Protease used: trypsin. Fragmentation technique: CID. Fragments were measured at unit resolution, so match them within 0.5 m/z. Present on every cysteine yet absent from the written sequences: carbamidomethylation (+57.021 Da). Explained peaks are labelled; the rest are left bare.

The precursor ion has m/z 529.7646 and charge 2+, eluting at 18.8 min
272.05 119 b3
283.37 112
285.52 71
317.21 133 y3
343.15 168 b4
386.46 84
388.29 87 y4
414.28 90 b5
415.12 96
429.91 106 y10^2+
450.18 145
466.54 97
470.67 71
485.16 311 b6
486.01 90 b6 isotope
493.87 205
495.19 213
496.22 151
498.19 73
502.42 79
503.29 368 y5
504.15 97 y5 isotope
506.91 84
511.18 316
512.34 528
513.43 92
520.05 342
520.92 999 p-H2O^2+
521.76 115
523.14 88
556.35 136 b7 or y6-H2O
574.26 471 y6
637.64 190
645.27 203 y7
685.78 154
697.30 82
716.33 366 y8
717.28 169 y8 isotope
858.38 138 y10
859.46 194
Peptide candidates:
1. AEAAAAADAAAR 99%
Explained intensity: 53%
Bond coverage: 8 of 11
Neutral mass: 1057.515 Da
Stretches of unproven order: A1-E2, A10-R12